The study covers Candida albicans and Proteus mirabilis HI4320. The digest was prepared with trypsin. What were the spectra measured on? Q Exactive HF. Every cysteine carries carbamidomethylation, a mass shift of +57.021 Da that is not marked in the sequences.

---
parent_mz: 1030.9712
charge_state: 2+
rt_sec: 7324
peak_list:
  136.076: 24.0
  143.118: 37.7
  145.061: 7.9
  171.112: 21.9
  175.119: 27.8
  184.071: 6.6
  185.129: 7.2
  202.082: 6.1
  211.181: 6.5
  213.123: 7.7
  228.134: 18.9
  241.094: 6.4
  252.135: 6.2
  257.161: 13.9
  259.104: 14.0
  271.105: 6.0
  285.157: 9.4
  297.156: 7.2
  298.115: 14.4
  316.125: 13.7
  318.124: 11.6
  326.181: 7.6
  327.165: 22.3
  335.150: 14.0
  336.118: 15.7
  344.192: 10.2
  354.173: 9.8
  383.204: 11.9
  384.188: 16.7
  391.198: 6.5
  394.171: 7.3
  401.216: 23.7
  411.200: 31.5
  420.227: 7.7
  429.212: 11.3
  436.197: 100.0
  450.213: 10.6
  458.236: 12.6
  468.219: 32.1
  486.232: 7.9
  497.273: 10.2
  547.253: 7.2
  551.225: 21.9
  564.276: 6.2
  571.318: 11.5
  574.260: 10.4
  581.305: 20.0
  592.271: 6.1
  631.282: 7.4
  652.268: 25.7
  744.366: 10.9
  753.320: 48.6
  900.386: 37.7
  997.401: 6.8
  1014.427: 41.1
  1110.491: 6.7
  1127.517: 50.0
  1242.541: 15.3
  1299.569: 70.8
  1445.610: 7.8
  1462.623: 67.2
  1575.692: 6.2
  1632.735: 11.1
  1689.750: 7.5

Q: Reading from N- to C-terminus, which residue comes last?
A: Arginine, written R.

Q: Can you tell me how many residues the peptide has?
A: 20 residues.

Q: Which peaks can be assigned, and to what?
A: 136.076 [Y immonium] | 143.118 [a2] | 145.061 [internal GS] | 171.112 [b2] | 175.119 [y1] | 184.071 [internal GSG-H2O] | 202.082 [internal GSG] | 228.134 [b3] | 259.104 [internal GSGG] | 285.157 [internal GGGL] | 297.156 [b4-H2O] | 318.124 [y2-NH3] | 335.150 [y2] | 336.118 [internal YGD] | 354.173 [b5-H2O] | 391.198 [internal GGLY] | 401.216 [a6] | 411.200 [b6-H2O] | 429.212 [b6] | 436.197 [y3] | 458.236 [a7] | 468.219 [b7-H2O] | 486.232 [b7] | 551.225 [y4] | 581.305 [b8-H2O] | 652.268 [y5] | 744.366 [b9-H2O] | 753.320 [y6] | 900.386 [y7] | 997.401 [y8-NH3] | 1014.427 [y8] | 1110.491 [y9-NH3] | 1127.517 [y9] | 1242.541 [y10] | 1299.569 [y11] | 1445.610 [y12-NH3] | 1462.623 [y12] | 1575.692 [y13] | 1632.735 [y14] | 1689.750 [y15]

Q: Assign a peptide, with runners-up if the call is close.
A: GIGSGGGLYGDLNFTTDTCR (very strong)

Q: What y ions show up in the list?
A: y1, y2, y3, y4, y5, y6, y7, y8, y9, y10, y11, y12, y13, y14 and y15.

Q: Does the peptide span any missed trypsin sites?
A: None were missed.